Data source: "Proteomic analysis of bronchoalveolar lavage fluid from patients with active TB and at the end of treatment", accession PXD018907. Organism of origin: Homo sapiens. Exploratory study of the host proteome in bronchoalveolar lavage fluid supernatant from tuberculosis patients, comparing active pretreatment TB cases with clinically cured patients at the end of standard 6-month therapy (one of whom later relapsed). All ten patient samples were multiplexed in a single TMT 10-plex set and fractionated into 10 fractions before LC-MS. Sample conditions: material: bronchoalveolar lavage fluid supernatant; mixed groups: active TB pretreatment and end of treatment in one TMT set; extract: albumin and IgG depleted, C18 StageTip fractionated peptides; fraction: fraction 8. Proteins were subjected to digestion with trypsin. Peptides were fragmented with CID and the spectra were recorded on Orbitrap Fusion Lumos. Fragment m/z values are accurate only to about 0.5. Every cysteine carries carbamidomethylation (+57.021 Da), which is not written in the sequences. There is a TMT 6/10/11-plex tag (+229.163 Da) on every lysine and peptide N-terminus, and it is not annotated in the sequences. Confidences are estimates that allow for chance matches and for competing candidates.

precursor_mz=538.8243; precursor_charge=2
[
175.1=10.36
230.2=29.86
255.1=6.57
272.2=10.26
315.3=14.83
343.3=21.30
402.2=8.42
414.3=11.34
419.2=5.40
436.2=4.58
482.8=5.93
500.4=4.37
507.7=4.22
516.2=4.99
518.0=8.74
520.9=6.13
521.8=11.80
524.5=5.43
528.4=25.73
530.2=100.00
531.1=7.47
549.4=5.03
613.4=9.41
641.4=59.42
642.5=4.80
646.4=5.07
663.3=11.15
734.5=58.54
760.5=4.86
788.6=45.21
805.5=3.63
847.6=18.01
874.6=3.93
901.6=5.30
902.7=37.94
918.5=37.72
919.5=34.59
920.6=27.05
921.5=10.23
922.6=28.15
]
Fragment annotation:
m/z 175.1: y1 +R
m/z 436.2: y3 +FN
m/z 549.4: y4 +L
m/z 663.3: y5 +N
m/z 734.5: y6 +A
m/z 343.3: b1 +I
m/z 414.3: b2 +A
m/z 528.4: b3 +N
m/z 641.4: b4 +L
m/z 788.6: b5 +F
m/z 902.7: b6 +N
m/z 272.2: y2-NH3
m/z 419.2: y3-NH3
m/z 646.4: y5-NH3
m/z 315.3: a1
m/z 500.4: a3
m/z 613.4: a4
m/z 760.5: a5
m/z 874.6: a6
m/z 530.2: prec-H2O++
m/z 642.5: b4 13C
Top candidate: IANLFNR (confidence 99%)
PTMs: only the fixed ones; Molecular formula: C46[13C]4H82N13[15N]O12; Mass error: -0.1 ppm; Explained intensity: 63%; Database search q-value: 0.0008; Protein's organism: Homo sapiens; Neutral mass: 1075.634 Da; Termini: one end was not made by the enzyme